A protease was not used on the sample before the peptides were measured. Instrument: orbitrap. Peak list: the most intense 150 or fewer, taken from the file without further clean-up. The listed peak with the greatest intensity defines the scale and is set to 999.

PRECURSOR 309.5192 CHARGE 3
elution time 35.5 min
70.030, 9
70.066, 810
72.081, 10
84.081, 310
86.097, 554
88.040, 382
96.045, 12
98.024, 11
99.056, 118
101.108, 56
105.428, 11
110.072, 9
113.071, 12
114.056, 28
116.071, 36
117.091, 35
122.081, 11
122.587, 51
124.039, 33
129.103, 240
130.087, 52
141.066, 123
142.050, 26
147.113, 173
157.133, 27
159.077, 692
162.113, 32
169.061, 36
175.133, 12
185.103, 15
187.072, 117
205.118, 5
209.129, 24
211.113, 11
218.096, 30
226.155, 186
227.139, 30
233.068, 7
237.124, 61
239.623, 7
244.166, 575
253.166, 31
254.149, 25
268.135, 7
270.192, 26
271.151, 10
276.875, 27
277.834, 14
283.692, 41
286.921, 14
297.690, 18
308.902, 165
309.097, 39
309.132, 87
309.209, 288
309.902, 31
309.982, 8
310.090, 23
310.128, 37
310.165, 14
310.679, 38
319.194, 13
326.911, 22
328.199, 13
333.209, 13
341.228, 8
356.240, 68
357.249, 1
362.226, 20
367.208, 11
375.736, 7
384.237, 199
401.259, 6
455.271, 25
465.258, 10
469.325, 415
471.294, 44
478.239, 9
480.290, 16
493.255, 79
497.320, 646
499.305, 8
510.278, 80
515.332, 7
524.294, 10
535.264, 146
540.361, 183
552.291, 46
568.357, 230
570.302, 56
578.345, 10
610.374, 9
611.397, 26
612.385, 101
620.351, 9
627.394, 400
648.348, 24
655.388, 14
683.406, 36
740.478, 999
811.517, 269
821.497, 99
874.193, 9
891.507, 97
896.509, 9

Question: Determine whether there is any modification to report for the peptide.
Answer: Nope.

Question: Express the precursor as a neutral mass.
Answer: Mass (neutral) 925.536 Da, computed as (m/z − 1.00728) × 3.

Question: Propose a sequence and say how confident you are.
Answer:
* DAIRGGLPK | confident, 99%

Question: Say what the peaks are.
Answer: 147.113 [y1], 244.166 [y2], 122.587 [y2^2], 357.249 [y3], 471.294 [y5], 627.394 [y6], 740.478 [y7], 811.517 [y8], 187.072 [b2], 570.302 [b6], 129.103 [y1-18], 130.087 [y1-17], 226.155 [y2-18], 227.139 [y2-17], 610.374 [y6-17], 362.226 [y7-17^2], 169.061 [b2-18], 552.291 [b6-18], 88.040 [a1], 159.077 [a2], 270.192 [internal-IR], 271.151 [internal-RGG], 341.228 [internal-AIR], 384.237 [internal-IRGG], 70.066 [imm P], 84.081 [imm K-17], 86.097 [imm L/I], 101.108 [imm K]

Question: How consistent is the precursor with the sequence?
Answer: The deviation from the calculated m/z of 309.5188 is +1.4 ppm.

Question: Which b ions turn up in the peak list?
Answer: b2 and b6.

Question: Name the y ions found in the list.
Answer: y1, y2, y3, y5, y6, y7 and y8.